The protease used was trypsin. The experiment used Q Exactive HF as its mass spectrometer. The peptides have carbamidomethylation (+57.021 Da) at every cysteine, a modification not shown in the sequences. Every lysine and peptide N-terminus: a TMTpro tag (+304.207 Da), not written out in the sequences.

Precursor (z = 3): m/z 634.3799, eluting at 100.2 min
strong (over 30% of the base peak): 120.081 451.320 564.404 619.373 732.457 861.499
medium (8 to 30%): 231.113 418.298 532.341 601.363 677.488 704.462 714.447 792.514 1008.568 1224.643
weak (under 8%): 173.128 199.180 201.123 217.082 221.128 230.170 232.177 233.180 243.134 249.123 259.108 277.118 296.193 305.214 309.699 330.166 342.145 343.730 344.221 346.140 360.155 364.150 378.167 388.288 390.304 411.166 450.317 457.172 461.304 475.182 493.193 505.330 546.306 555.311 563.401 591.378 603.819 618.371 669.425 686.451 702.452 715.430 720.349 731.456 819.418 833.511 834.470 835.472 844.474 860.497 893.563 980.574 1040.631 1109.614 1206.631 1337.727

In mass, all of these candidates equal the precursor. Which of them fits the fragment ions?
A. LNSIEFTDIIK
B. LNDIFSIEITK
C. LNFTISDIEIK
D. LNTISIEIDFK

A
Series b and y, matched ions: 15 for A, 3 for B, 6 for C and 4 for D.

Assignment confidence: 99%
Fragment ions:
861.50,b5
564.40,y2
451.32,y1
619.37,b3
120.08,immonium F
732.46,b4
1224.64,b8
601.36,b3-H2O
792.51,y4
704.46,a4
677.49,y3
532.34,b2
714.45,b4-H2O
418.30,b1
231.11,internal-FT-H2O
1008.57,b6
346.14,internal-FTD-H2O
249.12,internal-FT
893.56,y5
305.21,intact tag
364.15,internal-FTD
259.11,internal-EF-H2O
201.12,internal-SI
217.08,internal-TD
591.38,a3
360.16,internal-EFT-H2O
1109.61,b7
277.12,internal-EF
1040.63,y6
330.17,internal-SIE
221.13,internal-FT-CO
390.30,a1
844.47,b5-NH3
493.19,internal-EFTD
1206.63,b8-H2O
715.43,b4-NH3
243.13,internal-IE
980.57,a6
173.13,internal-SI-CO
378.17,internal-EFT
1337.73,b9